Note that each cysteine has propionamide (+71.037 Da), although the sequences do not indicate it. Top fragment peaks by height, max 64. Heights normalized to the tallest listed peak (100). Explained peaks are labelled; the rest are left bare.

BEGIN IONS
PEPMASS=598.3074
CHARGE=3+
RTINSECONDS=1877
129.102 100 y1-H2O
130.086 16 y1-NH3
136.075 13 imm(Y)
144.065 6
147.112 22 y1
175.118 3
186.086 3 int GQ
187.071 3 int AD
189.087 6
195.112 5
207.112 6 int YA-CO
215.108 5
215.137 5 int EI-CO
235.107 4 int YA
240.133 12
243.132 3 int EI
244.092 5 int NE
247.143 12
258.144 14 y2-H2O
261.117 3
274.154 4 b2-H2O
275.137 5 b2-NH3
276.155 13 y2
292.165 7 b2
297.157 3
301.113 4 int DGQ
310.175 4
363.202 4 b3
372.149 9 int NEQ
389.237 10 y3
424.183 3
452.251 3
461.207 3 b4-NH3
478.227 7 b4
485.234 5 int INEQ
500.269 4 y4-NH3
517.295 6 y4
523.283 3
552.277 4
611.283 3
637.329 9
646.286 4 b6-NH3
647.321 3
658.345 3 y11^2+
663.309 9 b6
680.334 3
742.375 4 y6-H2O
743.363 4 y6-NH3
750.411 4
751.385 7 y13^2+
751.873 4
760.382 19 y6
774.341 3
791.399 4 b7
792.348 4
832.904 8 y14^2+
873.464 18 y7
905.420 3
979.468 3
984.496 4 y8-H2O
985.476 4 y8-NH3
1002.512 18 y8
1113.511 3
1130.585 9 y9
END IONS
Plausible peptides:
* KYADGQKEINEQLEK (confident)
Modifications: none; Precursor mass error: +0.0 ppm; Backbone bonds with an ion: 12 of 14; Protein: Ribosomal protein L3 (PANT1444_LOCUS20510, A0A7S0NGC1); Residues: 136-150; Measured neutral mass: 1791.900 Da; Order taken from the database: G5-Q6, N10-E11

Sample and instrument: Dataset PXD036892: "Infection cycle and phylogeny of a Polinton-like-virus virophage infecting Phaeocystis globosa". Sample conditions: method: Q Exactive HF. Proteins were digested with trypsin. Note that fragmentation was by HCD.